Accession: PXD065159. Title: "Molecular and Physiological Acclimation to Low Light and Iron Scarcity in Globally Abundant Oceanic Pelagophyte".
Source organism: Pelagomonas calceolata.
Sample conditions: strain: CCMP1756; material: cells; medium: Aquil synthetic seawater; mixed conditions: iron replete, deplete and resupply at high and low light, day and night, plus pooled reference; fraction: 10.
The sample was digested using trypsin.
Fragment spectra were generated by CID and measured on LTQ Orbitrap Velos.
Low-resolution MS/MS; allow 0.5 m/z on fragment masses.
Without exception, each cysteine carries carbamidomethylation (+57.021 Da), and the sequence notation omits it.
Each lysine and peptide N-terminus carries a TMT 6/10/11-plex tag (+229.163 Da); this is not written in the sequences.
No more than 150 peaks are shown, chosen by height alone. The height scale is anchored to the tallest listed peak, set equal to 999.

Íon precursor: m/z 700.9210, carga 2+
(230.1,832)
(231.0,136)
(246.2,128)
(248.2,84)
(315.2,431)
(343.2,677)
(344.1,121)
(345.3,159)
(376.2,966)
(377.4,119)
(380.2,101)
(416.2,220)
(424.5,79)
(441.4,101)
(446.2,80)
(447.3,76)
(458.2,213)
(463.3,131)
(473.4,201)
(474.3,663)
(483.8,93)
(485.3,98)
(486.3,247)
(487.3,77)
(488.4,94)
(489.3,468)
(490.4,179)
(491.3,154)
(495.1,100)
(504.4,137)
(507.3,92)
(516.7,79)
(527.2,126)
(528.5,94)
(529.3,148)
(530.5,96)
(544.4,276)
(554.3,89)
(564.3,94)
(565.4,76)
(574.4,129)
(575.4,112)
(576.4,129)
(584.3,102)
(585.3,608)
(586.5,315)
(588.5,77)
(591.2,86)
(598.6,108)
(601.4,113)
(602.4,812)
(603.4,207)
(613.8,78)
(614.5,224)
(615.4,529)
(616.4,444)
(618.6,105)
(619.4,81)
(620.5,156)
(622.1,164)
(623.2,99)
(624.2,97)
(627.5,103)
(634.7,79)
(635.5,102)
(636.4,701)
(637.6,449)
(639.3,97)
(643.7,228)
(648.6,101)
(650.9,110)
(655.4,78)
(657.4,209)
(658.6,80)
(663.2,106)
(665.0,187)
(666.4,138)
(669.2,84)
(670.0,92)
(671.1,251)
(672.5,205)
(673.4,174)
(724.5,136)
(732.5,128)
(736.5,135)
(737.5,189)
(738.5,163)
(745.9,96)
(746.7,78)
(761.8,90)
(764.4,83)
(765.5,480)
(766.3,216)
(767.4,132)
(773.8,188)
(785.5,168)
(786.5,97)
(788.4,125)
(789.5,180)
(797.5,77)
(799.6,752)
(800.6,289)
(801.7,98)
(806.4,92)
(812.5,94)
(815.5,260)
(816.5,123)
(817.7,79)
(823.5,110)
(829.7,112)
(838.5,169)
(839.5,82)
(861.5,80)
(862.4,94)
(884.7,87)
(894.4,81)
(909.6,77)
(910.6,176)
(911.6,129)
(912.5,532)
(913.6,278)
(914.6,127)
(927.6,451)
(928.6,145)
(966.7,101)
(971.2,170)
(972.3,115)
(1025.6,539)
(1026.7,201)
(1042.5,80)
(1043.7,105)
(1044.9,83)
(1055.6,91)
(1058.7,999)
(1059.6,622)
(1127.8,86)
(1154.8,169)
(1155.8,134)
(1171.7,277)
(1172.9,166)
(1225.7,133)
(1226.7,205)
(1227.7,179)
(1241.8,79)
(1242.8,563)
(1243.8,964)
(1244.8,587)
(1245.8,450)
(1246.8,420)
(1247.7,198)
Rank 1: IMQYFIK
P(correct): 98%
Mods: only the fixed ones | Chemical formula: C62[13C]8H111N11[15N]2O14S | Monoisotopic mass: 1399.8303 Da | Share of listed intensity explained: 38% | Cleavages seen: 6 of 6 | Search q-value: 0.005 | Residues whose order the peaks leave open: none
Peak identities: 315.2 -> a1, 343.2 -> b1, 376.2 -> y1, 377.4 -> y1 isotope, 446.2 -> a2, 474.3 -> b2, 489.3 -> y2, 490.4 -> y2 isotope, 574.4 -> a3, 584.3 -> b3-H2O, 585.3 -> b3-NH3, 602.4 -> b3, 603.4 -> b3 isotope, 636.4 -> y3, 765.5 -> b4, 766.3 -> b4 isotope, 799.6 -> y4, 800.6 -> y4 isotope, 909.6 -> y5-H2O, 910.6 -> y5-NH3, 911.6 -> y5-NH3 isotope, 912.5 -> b5, 913.6 -> b5 isotope, 927.6 -> y5, 928.6 -> y5 isotope, 1025.6 -> b6, 1026.7 -> b6 isotope, 1058.7 -> y6, 1059.6 -> y6 isotope